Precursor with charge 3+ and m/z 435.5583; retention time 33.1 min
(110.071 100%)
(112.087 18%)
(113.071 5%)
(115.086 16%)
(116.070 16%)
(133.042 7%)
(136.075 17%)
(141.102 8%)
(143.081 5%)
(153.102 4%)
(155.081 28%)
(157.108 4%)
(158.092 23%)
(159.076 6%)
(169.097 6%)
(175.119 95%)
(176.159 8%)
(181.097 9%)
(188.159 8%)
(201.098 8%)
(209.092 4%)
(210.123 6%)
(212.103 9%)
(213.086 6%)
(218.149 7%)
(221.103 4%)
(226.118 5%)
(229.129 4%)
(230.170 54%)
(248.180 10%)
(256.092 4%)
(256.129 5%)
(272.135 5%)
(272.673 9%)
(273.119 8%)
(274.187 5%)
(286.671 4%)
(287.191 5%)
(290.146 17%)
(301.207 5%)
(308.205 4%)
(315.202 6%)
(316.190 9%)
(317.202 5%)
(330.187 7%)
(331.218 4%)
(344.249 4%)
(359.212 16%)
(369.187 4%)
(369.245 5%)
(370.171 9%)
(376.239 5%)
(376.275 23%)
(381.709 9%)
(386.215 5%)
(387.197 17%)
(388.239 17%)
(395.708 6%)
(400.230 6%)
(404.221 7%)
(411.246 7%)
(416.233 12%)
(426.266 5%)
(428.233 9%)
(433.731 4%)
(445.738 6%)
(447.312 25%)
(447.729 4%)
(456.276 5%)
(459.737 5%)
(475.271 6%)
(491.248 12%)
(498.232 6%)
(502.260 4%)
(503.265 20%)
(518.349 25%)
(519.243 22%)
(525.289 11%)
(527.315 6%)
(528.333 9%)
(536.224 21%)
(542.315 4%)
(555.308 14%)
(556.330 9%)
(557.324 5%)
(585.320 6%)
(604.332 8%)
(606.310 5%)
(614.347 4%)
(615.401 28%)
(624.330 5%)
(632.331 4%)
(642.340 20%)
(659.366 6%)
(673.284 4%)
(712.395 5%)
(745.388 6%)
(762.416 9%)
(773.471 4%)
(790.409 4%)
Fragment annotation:
immonium R-NH3: 112.087
y1-H2O: 157.108
y1-NH3: 158.092
y1: 175.119
cleaved tag: 230.170
y2-H2O: 272.135
y2-NH3: 273.119
b3²⁺: 286.671
y2: 290.146
b4²⁺: 330.187
y3-H2O: 369.187
y3-NH3: 370.171
y3: 387.197
b5²⁺: 395.708
b2-NH3: 426.266
b6²⁺: 459.737
y4-NH3: 498.232
b3-NH3: 555.308
b4-NH3: 642.340
b4: 659.366
a5: 762.416
b5: 790.409
Putative IDs:
  [+229.1629]-RGESMQPN[+0.9840]R, probability 0.98
Modifications: a TMT 6/10/11-plex tag on the N-terminus and deamidation on N8
Chemical formula: C49[13C]4H90N17[15N]O18S
Theoretical neutral mass: 1303.6506 Da
Cleavages seen: 6 of 8
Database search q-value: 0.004
From protein: Eukaryotic translation initiation factor 3 subunit G (EIF3G, O75821)
Location: 225-233
Species: Homo sapiens

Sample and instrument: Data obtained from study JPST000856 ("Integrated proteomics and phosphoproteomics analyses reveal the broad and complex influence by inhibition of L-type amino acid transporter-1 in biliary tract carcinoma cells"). The specimen is from Homo sapiens. Recorded for this sample: strain: KKU-213; material: biliary tract cancer cells; extract: whole proteome. The proteins underwent trypsin digestion. The instrument used was Q Exactive.